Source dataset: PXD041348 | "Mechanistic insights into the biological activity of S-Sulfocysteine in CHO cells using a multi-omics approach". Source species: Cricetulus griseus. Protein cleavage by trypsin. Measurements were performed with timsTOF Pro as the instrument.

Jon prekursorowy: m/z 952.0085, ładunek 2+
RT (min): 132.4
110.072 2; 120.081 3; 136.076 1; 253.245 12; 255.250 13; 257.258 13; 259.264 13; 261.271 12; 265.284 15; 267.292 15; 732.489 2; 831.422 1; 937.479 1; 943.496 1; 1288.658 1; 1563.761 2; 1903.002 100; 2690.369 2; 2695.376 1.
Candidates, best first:
- [+304.2071]-FYTDLNGFQIQPR (prob. 60%)
- another sequence or form (prob. 40%)
Assigned peaks:
110.072 2 <?>; 120.081 3 <Imm-F>; 136.076 1 <Imm-Y>; 253.245 12 <?>; 255.250 13 <?>; 257.258 13 <?>; 259.264 13 <?>; 261.271 12 <?>; 265.284 15 <?>; 267.292 15 <?>; 732.489 2 <?>; 831.422 1 <b4>; 937.479 1 <?>; 943.496 1 <prec-NH3++>; 1288.658 1 <y11>; 1563.761 2 <?>; 1903.002 100 <prec>; 2690.369 2 <?>; 2695.376 1 <?>.